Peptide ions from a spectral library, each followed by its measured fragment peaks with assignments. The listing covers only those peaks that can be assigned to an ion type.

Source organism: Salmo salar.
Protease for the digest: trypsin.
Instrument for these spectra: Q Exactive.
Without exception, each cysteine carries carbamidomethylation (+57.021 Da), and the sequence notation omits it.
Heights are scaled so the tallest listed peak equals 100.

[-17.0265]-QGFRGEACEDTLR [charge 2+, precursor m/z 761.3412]
158.092 : 9 y(1)-NH3
175.119 : 54 y(1)
201.086 : 9 internal-EA
271.178 : 7 y(2)-NH3
288.202 : 12 y(2)
372.226 : 3 y(3)-NH3
389.250 : 86 y(3)
455.208 : 17 b(4)-NH3
472.230 : 12 b(4)
504.278 : 21 y(4)
512.223 : 14 b(5)-NH3
595.266 : 4 y(10)-NH3(2+)
630.301 : 7 a(6)
633.319 : 4 y(5)
641.268 : 9 b(6)-NH3
658.294 : 23 b(6)
729.337 : 16 b(7)
752.827 : 20 p-NH3(2+)
793.354 : 18 y(6)
861.362 : 3 a(8)
864.387 : 38 y(7)
889.361 : 10 b(8)
990.409 : 12 a(9)
993.435 : 12 y(8)
1018.396 : 12 b(9)
1050.450 : 42 y(9)
1133.432 : 100 b(10)
1189.527 : 4 y(10)-NH3
1216.472 : 3 b(11)-H2O
1217.459 : 4 b(11)-NH3
1234.473 : 17 b(11)
1319.569 : 12 a(12)
1320.568 : 15 a(12) iso1
1347.551 : 9 b(12)
How sure: almost certain

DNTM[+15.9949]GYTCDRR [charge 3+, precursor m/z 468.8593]
166.113 : 30 y(2)(2+)
175.119 : 35 y(1)
213.050 : 9 b(2)-NH3
230.078 : 9 b(2)
313.208 : 6 y(2)-H2O
331.219 : 36 y(2)
345.649 : 6 y(5)-NH3(2+)
354.165 : 23 y(5)(2+)
428.235 : 6 y(3)-H2O
435.700 : 8 y(6)(2+)
464.207 : 100 y(7)(2+)
589.245 : 9 y(4)-NH3
690.299 : 8 y(5)-NH3
910.375 : 8 y(7)-NH3
How sure: almost certain

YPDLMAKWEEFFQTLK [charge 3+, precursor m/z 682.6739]
159.092 : 84 immonium W
233.128 : 65 a(2)
260.197 : 57 y(2)
326.170 : 81 internal-PDL
360.161 : 21 internal-DLM
361.244 : 41 y(3)
457.211 : 17 internal-PDLM
472.284 : 14 y(4)-NH3
489.303 : 16 y(4)
528.247 : 24 internal-PDLMA
636.369 : 53 y(5)
678.351 : 17 y(10)(2+)
783.444 : 49 y(6)
835.940 : 61 y(13)(2+)
893.456 : 56 y(14)(2+)
912.487 : 83 y(7)
1041.520 : 81 y(8)
1227.596 : 100 y(9)
How sure: almost certain

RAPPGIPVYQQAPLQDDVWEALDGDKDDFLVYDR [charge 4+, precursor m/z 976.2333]
159.092 : 11 immonium W
169.134 : 16 internal-PV-CO
175.119 : 15 y(1)
197.129 : 17 internal-PV
257.124 : 7 internal-QQ
292.129 : 20 internal-YQ
339.202 : 16 internal-PLQ
345.208 : 12 b(7)(2+)
360.193 : 8 internal-PVY
420.188 : 8 internal-YQQ
453.209 : 16 y(3)
479.271 : 11 b(5)
488.251 : 13 internal-PVYQ
540.303 : 7 b(10)(2+)
552.285 : 9 y(4)
564.362 : 36 a(6)
569.255 : 20 internal-PLQDD
592.357 : 100 b(6)
604.339 : 11 b(11)(2+)
616.309 : 8 internal-PVYQQ
639.852 : 17 b(12)(2+)
665.361 : 7 y(5)
668.322 : 7 internal-PLQDDV
760.481 : 27 a(8)
788.477 : 59 b(8)
812.433 : 20 y(6)
821.389 : 6 y(14)(2+)
923.548 : 13 a(9)
927.463 : 13 y(7)
951.540 : 26 b(9)
978.948 : 7 y(16)(2+)
979.454 : 9 y(16)(2+) iso1
1028.490 : 7 y(17)(2+)
1042.491 : 13 y(8)
1079.602 : 16 b(10)
1085.992 : 6 y(18)(2+)
1143.513 : 7 y(19)(2+)
1170.579 : 17 y(9)
1278.697 : 21 b(12)
1303.618 : 8 y(22)-H2O(2+)
1342.626 : 32 y(11)
1348.122 : 6 y(23)(2+)
1403.651 : 7 y(24)-NH3(2+)
1457.656 : 16 y(12)
1570.741 : 7 y(13)
1641.760 : 14 y(14)
1770.805 : 9 y(15)
1956.884 : 12 y(16)
How sure: almost certain

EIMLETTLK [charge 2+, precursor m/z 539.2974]
215.139 : 100 a(2)
243.134 : 28 b(2)
260.197 : 21 y(2)
356.163 : 16 b(3)-H2O
361.244 : 14 y(3)
462.291 : 34 y(4)
573.323 : 16 y(5)-H2O
591.336 : 58 y(5)
686.409 : 3 y(6)-H2O
704.417 : 61 y(6)
835.457 : 46 y(7)
How sure: almost certain

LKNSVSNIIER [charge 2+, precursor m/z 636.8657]
175.119 : 18 y(1)
228.134 : 9 internal-NI
242.186 : 14 b(2)
301.151 : 2 internal-NSV
304.160 : 4 y(2)
356.229 : 9 b(3)
417.244 : 6 y(3)
571.811 : 5 y(10)-NH3(2+)
580.330 : 15 y(10)(2+)
628.353 : 5 p-NH3(2+)
644.368 : 5 y(5)
731.403 : 44 y(6)
830.474 : 17 y(7)
899.490 : 2 y(8)-H2O
917.503 : 36 y(8)
1013.534 : 5 y(9)-H2O
1014.522 : 14 y(9)-NH3
1031.546 : 100 y(9)
How sure: almost certain